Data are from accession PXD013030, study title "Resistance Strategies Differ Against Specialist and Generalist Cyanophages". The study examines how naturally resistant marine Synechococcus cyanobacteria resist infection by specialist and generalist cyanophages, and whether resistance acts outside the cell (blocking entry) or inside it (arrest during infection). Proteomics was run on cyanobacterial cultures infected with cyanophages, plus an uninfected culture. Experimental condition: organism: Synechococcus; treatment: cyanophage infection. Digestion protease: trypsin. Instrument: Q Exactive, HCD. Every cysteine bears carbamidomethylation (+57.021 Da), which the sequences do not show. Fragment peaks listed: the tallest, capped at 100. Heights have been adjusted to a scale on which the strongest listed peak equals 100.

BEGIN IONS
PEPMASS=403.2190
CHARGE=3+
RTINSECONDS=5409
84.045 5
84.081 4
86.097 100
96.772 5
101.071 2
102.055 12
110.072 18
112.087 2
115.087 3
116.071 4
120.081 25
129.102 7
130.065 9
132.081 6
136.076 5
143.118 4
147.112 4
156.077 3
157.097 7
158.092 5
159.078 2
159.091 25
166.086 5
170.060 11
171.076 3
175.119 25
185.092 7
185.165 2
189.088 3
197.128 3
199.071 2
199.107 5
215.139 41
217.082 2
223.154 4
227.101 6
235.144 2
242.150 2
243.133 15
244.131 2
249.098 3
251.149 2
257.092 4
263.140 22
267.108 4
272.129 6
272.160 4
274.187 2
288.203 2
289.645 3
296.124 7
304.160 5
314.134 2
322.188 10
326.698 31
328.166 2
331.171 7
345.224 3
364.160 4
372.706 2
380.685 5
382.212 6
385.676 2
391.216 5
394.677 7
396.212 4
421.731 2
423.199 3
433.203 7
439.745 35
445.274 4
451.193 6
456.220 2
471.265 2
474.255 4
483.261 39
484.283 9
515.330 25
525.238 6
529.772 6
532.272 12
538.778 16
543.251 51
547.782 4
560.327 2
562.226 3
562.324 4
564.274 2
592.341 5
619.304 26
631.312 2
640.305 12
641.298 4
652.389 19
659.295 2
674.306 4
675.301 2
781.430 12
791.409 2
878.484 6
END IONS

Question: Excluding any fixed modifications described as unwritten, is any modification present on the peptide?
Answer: No, none to report.

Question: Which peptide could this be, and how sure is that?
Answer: LESPEHIGAVR
Assignment confidence: 0.99

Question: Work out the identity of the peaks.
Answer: {"y1": 175.119, "y2": 274.187, "y3": 345.224, "y5": 515.330, "y6": 652.389, "y6^2+": 326.698, "y7": 781.430, "y7^2+": 391.216, "y8": 878.484, "y8^2+": 439.745, "y9^2+": 483.261, "y10^2+": 547.782, "b2": 243.133, "y1-NH3": 158.092, "y7-H2O^2+": 382.212, "y9-H2O^2+": 474.255, "y10-H2O^2+": 538.778, "a2": 215.139, "SP-CO internal": 157.097, "SP internal": 185.092, "ES-CO internal": 189.088, "ES-H2O internal": 199.071, "PE-CO internal": 199.107, "ES internal": 217.082, "HI-CO internal": 223.154, "PE internal": 227.101, "IGA internal": 242.150, "EH-H2O internal": 249.098, "HI internal": 251.149, "EH internal": 267.108, "ESP-H2O internal": 296.124, "ESP internal": 314.134, "PEH internal": 364.160, "SPEH internal": 451.193, "imm. E-H2O": 84.045, "imm. L/I": 86.097, "imm. E": 102.055, "imm. H": 110.072, "imm. R-NH3": 112.087}

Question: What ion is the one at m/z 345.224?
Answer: m/z 345.224 corresponds to y3, i.e. the last 3 residues (AVR), charge 1+.

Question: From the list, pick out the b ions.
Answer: b2.

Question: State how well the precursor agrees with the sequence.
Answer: Compared with the calculated m/z (403.2192), the error amounts to -0.4 ppm.